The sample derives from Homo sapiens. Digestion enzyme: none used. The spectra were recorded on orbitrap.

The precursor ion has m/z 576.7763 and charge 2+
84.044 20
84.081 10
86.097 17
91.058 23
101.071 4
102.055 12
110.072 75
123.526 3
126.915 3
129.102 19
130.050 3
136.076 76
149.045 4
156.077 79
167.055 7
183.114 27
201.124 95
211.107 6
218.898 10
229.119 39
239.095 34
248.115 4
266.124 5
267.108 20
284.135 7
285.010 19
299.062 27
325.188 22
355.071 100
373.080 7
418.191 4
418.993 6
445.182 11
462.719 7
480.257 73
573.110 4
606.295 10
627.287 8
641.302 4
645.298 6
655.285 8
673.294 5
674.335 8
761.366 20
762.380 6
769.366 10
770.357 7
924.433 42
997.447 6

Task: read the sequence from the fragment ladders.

The neutral mass of the precursor (m/z 576.7763, 2+) is 1151.538 Da.

We read the y series from the C-terminus, starting from water plus a proton (19.018):
y1 156.077: +137.059 = H
y2 284.135: +128.058 = Q
y4 480.257: +196.122 = possibly P + V (order not shown)
y6 674.335: +194.078 = possibly G + H (order not shown)
y7 761.366: +87.031 = S
y8 924.433: +163.067 = Y
Last y ion to whole peptide (MH+): 228.11 = possibly D + L/I, or E + V, or M + P (order not shown)

Stepping through the b ions from the N-terminus, beginning from a proton (1.007):
b2 229.119: +228.112 = possibly D + L/I, or E + V, or M + P (order not shown)
b ion 673.294: +444.175 = an open gap
b ion 770.357: +97.063 = P
From: last b ion; to: whole peptide (MH+ - H2O); difference: 364.18 = an open gap

From b 770.357, y 284.135 and the neutral mass: 99.06 = V

These steps get as far as {228.112}YS{194.078}PVQH, leaving the gaps open.

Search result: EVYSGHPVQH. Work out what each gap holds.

- EV: calculated 228.111, observed 228.112
- GH: calculated 194.080, observed 194.078
The peptide's calculated mass is 1151.536 Da.

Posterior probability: 0.99
Assignments:
156.08 → y1 +H
284.14 → y2 +Q
480.26 → y4 +PV
674.34 → y6 +GH
761.37 → y7 +S
924.43 → y8 +Y
462.72 → y8(2+)
229.12 → b2 +EV
673.29 → b6
770.36 → b7 +P
266.12 → y2-18
267.11 → y2-17
211.11 → b2-18
655.29 → b6-18
102.06 → a1
201.12 → a2
645.30 → a6
325.19 → PVQ internal
445.18 → YSGH internal
84.04 → E-18 immonium
101.07 → Q immonium
110.07 → H immonium
136.08 → Y immonium